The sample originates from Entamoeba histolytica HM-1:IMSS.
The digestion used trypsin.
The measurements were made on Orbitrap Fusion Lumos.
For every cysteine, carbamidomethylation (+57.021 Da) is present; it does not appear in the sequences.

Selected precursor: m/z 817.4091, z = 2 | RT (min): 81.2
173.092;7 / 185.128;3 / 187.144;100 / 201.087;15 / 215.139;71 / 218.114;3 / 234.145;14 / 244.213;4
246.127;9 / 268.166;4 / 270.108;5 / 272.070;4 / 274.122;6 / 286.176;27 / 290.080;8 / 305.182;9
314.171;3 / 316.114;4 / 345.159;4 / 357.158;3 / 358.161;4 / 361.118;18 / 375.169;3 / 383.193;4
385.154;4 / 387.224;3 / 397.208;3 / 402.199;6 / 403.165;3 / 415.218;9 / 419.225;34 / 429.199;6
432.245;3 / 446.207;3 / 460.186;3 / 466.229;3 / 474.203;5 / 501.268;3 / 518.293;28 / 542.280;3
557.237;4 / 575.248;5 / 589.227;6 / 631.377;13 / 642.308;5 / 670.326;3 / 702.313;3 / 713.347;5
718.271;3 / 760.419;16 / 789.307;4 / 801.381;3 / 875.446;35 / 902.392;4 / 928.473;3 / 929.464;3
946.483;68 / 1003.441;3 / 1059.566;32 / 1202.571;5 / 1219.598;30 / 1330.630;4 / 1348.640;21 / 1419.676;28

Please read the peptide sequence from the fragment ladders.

The neutral mass calculated from the precursor m/z 817.4091 and charge 2+ is 1632.804 Da.

y-ion series, C-terminus onward, starting at 19.018 (water plus a proton):
y2 234.145: +215.127 = tentatively K + S, order unknown
y3 305.182: +71.037 = A
y4 419.225: +114.043 = N
y5 518.293: +99.068 = V
y6 631.377: +113.084 = L/I
y7 760.419: +129.042 = E
y8 875.446: +115.027 = D
y9 946.483: +71.037 = A
y10 1059.566: +113.083 = L/I
y11 1219.598: +160.032 = C(+57.02)
y12 1348.640: +129.042 = E
y13 1419.676: +71.036 = A
Mass difference, last y ion to MH+: 214.13 = tentatively L/I + T, order unknown

We read the b series from the N-terminus, starting from a proton (1.007):
b2 215.139: +214.132 = tentatively L/I + T, order unknown
b3 286.176: +71.037 = A
b4 415.218: +129.042 = E
b5 575.248: +160.030 = C(+57.02)
b 1003.441: +428.193 = a stretch that the mass alone does not identify

Together the steps give {214.132}AECLADELVNA{215.127}, with each open stretch written as its mass. Leu and Ile weigh the same, so both are written L.

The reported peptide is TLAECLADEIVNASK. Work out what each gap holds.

Gap 214.132 -> TL (214.132)
Gap 215.127 -> SK (215.127)
Whole peptide: calculated 1632.803 Da, measured 1632.804.

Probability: 0.99
What each peak is: {"187.14": "a2", "215.14": "b2", "946.48": "y9", "875.45": "y8", "419.23": "y4", "1059.57": "y10", "1219.60": "y11", "518.29": "y5", "1419.68": "y13", "286.18": "b3", "1348.64": "y12", "361.12": "AEC internal", "760.42": "y7", "201.09": "AE internal", "234.15": "y2", "631.38": "y6", "305.18": "y3", "246.13": "CL-28 internal", "415.22": "b4", "290.08": "EC internal", "173.09": "AE-28 internal", "429.20": "LADE internal", "274.12": "CL internal", "402.20": "y4-17", "474.20": "LAEC internal", "575.25": "b5", "1202.57": "y11-17", "557.24": "b5-18", "1330.63": "y12-18", "385.15": "ECL-18 internal", "345.16": "CLA internal", "358.16": "DEI internal", "268.17": "b3-18", "316.11": "ADE internal", "272.07": "EC-18 internal", "501.27": "y5-17", "397.21": "b4-18", "1003.44": "b9", "928.47": "y9-18", "929.46": "y9-17", "670.33": "b6-18", "185.13": "LA internal", "387.22": "a4", "460.19": "CLAD internal", "403.17": "ECL internal", "314.17": "LAE internal"}